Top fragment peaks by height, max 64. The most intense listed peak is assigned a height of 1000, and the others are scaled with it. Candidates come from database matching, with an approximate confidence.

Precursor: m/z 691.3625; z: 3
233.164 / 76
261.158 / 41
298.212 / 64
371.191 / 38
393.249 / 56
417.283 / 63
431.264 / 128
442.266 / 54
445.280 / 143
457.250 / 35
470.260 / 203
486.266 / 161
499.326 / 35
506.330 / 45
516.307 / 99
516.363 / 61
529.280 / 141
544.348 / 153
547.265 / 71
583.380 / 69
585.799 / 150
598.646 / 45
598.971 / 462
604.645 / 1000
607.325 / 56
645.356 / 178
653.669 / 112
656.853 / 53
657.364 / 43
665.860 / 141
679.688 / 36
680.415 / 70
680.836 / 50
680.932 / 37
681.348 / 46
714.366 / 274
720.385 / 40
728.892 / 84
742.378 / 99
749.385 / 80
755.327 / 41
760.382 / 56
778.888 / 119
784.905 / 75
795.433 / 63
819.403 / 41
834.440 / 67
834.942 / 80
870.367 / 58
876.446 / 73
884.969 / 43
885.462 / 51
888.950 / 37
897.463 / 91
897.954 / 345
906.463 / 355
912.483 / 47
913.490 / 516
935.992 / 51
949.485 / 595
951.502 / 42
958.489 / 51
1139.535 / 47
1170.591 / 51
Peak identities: {"y4": 516.307, "y5": 645.356, "y6": 760.382, "y10++": 607.325, "y12++": 728.892, "y15++": 906.463, "y15+++": 604.645, "y16+++": 653.669, "b2": 261.158, "b11++": 656.853, "b12++": 714.366, "b13++": 778.888, "b15++": 884.969, "b16++": 949.485, "y6-H2O": 742.378, "y12-NH3++": 720.385, "y13-NH3++": 784.905, "y15-H2O++": 897.463, "y15-NH3++": 897.954, "b15-NH3++": 876.446, "a2": 233.164, "internal-ESRI": 486.266}
Best hit: LFPEESRIPSRDELVER, 99%
Molecular formula: C90H146N26O30
Precursor mass error: -2.0 ppm
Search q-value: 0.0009
Neutral mass: 2071.066 Da
Stretches of unproven order: P3-E5, S6-R7, I8-R11, L14-V15

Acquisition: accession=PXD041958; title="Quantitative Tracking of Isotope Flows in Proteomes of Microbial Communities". Conditions of this sample: organism: acid mine drainage microbial community; material: biofilm; time: time point 0; setting: laboratory bioreactor, 40 °C, aerobic. Proteolysis was carried out with trypsin. Instrument and fragmentation method: LTQ Orbitrap Velos, CID.